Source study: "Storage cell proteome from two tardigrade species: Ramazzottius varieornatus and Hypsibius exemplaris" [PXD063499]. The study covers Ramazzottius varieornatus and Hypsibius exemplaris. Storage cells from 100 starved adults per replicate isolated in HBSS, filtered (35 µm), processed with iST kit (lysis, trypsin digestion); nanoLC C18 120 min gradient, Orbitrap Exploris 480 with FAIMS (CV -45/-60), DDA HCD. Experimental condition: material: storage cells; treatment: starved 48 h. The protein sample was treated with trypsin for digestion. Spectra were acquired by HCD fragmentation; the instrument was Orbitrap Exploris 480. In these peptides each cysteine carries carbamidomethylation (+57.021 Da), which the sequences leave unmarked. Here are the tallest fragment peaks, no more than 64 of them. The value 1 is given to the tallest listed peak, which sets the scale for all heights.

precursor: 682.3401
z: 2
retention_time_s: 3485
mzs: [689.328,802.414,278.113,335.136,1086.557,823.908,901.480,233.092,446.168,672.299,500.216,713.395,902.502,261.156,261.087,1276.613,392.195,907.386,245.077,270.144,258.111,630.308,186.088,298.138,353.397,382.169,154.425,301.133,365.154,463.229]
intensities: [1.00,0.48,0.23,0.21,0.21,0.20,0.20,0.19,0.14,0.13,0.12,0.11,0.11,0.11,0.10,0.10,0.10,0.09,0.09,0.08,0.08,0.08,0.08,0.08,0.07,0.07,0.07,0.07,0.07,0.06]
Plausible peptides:
  YNGQVLPEAMNK (confidence 99%)
Formula: C59H94N16O19S; Mass error: +4.0 ppm; Bonds covered: 8 of 11; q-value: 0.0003; Protein's organism: Ramazzottius varieornatus; Precursor neutral mass: 1362.666 Da; Stretches of unproven order: Y1-N2, P7-E8, N11-K12
Fragment matches: [(689.328, "y6"), (802.414, "y7"), (278.113, "b2"), (335.136, "b3"), (1086.557, "y10"), (901.480, "y8"), (446.168, "b4-NH3"), (672.299, "y6-NH3"), (261.156, "y2"), (261.087, "b2-NH3"), (392.195, "y3"), (186.088, "int GQ"), (298.138, "int PEA"), (463.229, "y4")]